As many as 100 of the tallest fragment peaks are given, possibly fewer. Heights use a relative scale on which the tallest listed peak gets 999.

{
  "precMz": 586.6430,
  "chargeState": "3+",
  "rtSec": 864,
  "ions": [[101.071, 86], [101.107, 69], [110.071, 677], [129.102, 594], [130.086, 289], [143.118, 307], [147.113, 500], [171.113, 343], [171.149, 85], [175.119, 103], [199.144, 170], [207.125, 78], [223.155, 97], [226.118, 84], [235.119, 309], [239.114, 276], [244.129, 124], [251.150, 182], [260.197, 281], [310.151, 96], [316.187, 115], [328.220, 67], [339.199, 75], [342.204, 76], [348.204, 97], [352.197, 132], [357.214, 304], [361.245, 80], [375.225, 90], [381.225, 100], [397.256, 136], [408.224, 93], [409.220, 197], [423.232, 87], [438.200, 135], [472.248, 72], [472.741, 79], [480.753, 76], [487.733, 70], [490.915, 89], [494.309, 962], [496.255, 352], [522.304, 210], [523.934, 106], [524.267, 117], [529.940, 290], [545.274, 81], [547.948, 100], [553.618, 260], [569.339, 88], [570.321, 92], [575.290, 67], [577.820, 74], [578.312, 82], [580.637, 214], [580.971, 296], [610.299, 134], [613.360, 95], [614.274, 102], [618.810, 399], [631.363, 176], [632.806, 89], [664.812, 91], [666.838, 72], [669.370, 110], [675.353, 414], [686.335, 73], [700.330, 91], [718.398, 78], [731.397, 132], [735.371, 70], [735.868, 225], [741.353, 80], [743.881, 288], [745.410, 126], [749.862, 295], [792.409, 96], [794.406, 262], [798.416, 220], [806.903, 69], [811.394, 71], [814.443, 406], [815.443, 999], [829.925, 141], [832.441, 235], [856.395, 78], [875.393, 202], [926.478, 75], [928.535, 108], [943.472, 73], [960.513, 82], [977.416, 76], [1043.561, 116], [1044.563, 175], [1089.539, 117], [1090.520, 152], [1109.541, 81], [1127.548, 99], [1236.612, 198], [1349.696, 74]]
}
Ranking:
#1 VATHLFEQSNHPHIK (0.99)
Chemical formula: C79H120N24O22; Theoretical neutral mass: 1756.9009 Da; Error: +3.6 ppm; Share of listed intensity explained: 66%; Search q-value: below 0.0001; Protein: 37kDa nucleoid-associated protein (Celly_0091, F0RFW6); Neutral mass: 1756.907 Da; Residues the ladder does not order: none
Fragment matches: 101.071 [Q immonium], 101.107 [K immonium], 110.071 [H immonium], 129.102 [y1-H2O], 130.086 [y1-NH3], 143.118 [a2], 147.113 [y1], 171.113 [b2], 207.125 [HP-CO internal], 223.155 [HL-CO internal], 235.119 [HP internal], 239.114 [TH internal], 251.150 [HL internal], 260.197 [y2], 310.151 [ATH internal], 316.187 [y5 2+], 348.204 [PHI internal], 352.197 [THL internal], 381.225 [a4], 397.256 [y3], 409.220 [b4], 423.232 [ATHL internal], 480.753 [y8 2+], 494.309 [y4], 496.255 [y12 3+], 522.304 [b5], 529.940 [y13 3+], 545.274 [y9 2+], 553.618 [y14 3+], 580.637 [parent-H2O 3+], 580.971 [parent-NH3 3+], 610.299 [y10-NH3 2+], 618.810 [y10 2+], 631.363 [y5], 632.806 [b11 2+], 666.838 [y11-NH3 2+], 669.370 [b6], 675.353 [y11 2+], 735.371 [y12-NH3 2+], 741.353 [b13-NH3 2+], 743.881 [y12 2+], 745.410 [y6], 749.862 [b13 2+], 794.406 [y13 2+], 798.416 [b7], 829.925 [y14 2+], 832.441 [y7], 926.478 [b8], 943.472 [y8-NH3], 1089.539 [y9], 1109.541 [b10-H2O], 1127.548 [b10], 1236.612 [y10], 1349.696 [y11]

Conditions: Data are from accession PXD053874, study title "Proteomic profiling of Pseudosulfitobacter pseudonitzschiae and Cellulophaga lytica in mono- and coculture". Species listed for the study: Cellulophaga lytica and Pseudosulfitobacter pseudonitzschiae. The study examines how coculture on agar affects the proteomes of the marine bacteria Pseudosulfitobacter pseudonitzschiae SW and Cellulophaga lytica PlyA2, which interact through microbial hitchhiking. Monocultures of each strain and cocultures were grown on rich marine agar, with four biological replicate plates per condition, and analysed by label-free shotgun proteomics. For digestion, trypsin was used. The instrument in this experiment was Orbitrap Exploris 480; ions were fragmented by HCD.